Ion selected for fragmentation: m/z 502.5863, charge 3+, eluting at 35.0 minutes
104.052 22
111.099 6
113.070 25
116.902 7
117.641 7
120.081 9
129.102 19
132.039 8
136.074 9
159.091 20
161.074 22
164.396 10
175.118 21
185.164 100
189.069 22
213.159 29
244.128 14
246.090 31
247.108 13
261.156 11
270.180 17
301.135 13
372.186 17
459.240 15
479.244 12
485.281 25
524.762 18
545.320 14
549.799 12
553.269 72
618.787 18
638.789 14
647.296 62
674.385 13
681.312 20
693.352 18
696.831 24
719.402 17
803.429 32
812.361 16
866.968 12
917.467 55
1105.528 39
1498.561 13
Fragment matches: 175.118 (y1); 674.385 (y5); 803.429 (y6); 917.467 (y7); 459.240 (y7²⁺); 524.762 (y8²⁺); 1105.528 (y9); 553.269 (y9²⁺); 618.787 (y10²⁺); 647.296 (y11²⁺); 696.831 (y12²⁺); 213.159 (b2); 270.180 (b3); 638.789 (y11-NH3²⁺); 185.164 (a2); 161.074 (int. GM-CO); 189.069 (int. GM); 246.090 (int. MN); 104.052 (Imm-M)
Hits:
- IVGMGMNEEELKR - 0.99
Chemical formula: C62H108N18O21S2
Intensity explained: 64%
Bond coverage: 9 of 12
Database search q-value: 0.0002
Precursor neutral mass: 1504.737 Da

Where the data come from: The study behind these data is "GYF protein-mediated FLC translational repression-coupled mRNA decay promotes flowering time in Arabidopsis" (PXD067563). Organism: Arabidopsis thaliana. Conditions of this sample: material: seedlings; time: 1 week old; genotype: wild type; treatment: GFP-Trap pull-down; extract: GFP-Trap immunoprecipitate, on-bead digest. The enzyme used for digestion was trypsin. Instrument: Orbitrap Eclipse; fragmentation: HCD.